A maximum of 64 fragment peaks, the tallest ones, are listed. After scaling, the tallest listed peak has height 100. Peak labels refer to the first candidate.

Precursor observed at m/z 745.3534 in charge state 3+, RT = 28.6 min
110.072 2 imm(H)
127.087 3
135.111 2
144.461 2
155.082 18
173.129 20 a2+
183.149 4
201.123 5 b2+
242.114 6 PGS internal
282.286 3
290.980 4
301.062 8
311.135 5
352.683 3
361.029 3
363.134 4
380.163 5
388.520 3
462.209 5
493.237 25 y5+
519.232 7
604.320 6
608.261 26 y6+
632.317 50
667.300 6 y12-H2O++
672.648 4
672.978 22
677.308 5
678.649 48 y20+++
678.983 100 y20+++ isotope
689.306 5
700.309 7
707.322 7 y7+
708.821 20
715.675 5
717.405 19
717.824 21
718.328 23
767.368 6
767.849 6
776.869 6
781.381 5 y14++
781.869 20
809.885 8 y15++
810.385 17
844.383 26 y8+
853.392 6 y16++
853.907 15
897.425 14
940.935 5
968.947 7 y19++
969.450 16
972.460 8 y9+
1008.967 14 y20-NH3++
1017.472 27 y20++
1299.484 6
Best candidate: TVPGSSSGPLQNHQHVDSSSGR (confidence 0.90)
Formula: C90H144N32O35 | Calculated monoisotopic mass: 2233.0472 Da | Error: -3.9 ppm | Bonds covered: 10 of 21 | Protein: AMMECR1-like protein (AMMECR1L, Q6DCA0) | Position in protein: 40-61 | Species: Homo sapiens | Observed mass: 2233.038 Da | Order taken from the database: T1-V2, G4-S6, P9-H13, S18-R22

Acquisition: The sample material stems from Homo sapiens. Fragmentation mode: HCD.